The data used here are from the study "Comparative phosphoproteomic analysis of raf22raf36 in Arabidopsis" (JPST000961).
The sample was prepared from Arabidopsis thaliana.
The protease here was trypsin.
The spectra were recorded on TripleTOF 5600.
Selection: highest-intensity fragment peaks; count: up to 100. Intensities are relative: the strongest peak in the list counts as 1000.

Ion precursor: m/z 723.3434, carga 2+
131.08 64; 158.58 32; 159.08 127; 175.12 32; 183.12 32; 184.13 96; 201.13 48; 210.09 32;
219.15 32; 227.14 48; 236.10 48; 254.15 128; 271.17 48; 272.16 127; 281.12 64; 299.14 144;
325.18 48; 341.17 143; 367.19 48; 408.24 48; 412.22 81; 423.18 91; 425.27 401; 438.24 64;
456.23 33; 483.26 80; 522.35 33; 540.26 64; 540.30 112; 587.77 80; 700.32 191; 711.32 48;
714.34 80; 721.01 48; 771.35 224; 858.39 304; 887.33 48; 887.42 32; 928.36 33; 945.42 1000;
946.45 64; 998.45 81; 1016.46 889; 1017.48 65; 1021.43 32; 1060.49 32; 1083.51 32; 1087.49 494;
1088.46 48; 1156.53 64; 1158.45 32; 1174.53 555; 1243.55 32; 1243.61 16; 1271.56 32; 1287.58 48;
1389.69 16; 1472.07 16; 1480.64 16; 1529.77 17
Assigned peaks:
131.08,a2
159.08,b2
175.12,y1
254.15,b3-H2O
271.17,y2-NH3
272.16,b3
408.24,y3-NH3
412.22,b5-H2O
425.27,y3
483.26,b6-H2O
587.77,y11++
700.32,y5
714.34,precursor-H2O++
771.35,y6
858.39,y7
945.42,y8
998.45,y9-H2O
1016.46,y9
1021.43,b11
1087.49,y10
1156.53,y11-H2O
1174.53,y11
1271.56,b13
Match: SALSAASSAC[Carbamidomethyl]DHIR (0.99)
Modifications: carbamidomethylation on C10; Formula: C57H96N20O22S; Theoretical neutral mass: 1444.6729 Da; Precursor error: -0.4 ppm; Cleavages seen: 10 of 13; Specificity: one end was not made by the enzyme; Residues whose order the peaks leave open: S1-A2, C10-D11, H12-I13